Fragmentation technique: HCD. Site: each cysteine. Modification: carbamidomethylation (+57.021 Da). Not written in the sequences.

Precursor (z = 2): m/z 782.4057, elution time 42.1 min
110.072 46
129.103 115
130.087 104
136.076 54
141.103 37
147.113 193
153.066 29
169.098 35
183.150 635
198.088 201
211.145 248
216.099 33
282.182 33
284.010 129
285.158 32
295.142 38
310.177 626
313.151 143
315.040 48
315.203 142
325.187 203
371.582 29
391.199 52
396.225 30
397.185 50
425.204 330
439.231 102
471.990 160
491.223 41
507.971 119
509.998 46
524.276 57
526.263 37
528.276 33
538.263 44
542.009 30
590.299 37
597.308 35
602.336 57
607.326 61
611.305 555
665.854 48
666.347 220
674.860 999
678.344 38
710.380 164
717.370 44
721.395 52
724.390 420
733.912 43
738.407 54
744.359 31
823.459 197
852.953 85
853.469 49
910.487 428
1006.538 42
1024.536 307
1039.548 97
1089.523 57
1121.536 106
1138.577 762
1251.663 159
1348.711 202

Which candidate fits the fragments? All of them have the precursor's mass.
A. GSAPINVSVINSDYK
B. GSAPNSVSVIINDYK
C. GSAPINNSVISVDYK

(C)
Match counts for b and y ions: 11 for A, 9 for B and 16 for C.

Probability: 99%
Fragment matches: y1-H2O+ at 129.103 | y1-NH3+ at 130.087 | imm(Y) at 136.076 | internal AP-CO at 141.103 | y1+ at 147.113 | internal AP at 169.098 | internal PI-CO at 183.150 | b3-H2O+ at 198.088 | internal PI at 211.145 | b3+ at 216.099 | internal API at 282.182 | a4+ at 285.158 | b4-H2O+ at 295.142 | y2+ at 310.177 | b4+ at 313.151 | internal PIN at 325.187 | internal APIN at 396.225 | y3+ at 425.204 | internal PINN at 439.231 | y4+ at 524.276 | internal PINNS at 526.263 | y5+ at 611.305 | y12-H2O++ at 665.854 | y12-NH3++ at 666.347 | y12++ at 674.860 | y13++ at 710.380 | y6+ at 724.390 | y7+ at 823.459 | y8+ at 910.487 | y9+ at 1024.536 | y10+ at 1138.577 | y11+ at 1251.663 | y12+ at 1348.711